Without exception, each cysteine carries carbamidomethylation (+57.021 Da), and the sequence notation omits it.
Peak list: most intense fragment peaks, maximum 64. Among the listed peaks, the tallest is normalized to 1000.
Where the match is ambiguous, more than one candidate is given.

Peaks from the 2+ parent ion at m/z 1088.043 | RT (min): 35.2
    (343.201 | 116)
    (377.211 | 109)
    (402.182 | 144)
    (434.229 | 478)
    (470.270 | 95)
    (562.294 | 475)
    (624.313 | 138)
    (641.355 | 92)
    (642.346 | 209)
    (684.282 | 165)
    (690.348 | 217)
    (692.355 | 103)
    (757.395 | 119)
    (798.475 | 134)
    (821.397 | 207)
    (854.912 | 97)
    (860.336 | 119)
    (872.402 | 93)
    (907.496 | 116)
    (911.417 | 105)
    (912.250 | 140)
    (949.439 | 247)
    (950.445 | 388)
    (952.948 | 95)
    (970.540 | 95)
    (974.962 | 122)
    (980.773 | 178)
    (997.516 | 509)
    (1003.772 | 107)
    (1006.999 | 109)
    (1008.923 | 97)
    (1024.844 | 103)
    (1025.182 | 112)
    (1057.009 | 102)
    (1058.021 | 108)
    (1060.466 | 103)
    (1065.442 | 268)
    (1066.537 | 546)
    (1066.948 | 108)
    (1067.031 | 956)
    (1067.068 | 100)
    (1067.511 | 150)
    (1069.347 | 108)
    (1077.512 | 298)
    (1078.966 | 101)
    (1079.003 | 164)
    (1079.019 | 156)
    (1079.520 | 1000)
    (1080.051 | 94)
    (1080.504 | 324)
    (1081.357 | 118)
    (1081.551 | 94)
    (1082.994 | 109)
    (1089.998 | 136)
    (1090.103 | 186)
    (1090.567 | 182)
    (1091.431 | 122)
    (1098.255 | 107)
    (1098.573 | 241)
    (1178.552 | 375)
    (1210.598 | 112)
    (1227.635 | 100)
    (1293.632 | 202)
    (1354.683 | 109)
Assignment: LLQDK[Carbamyl]DQLTQQMQQGTTR 0.90
Mods: carbamylation on K5; Chemical formula: C88H151N29O33S; Share of listed intensity explained: 42%
Annotation: 377.211: y3, 434.229: y4, 470.270: b4, 562.294: y5, 641.355: b5, 690.348: y6, 821.397: y7, 949.439: y8, 950.445: b16++, 974.962: y16++, 997.516: b8, 1060.466: y9-NH3, 1077.512: y9, 1079.019: p-H2O++, 1079.520: p-NH3++, 1081.551: b9-NH3, 1098.573: b9, 1178.552: y10, 1354.683: b11

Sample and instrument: Proteins were digested with trypsin. What were the spectra measured on? timsTOF Pro.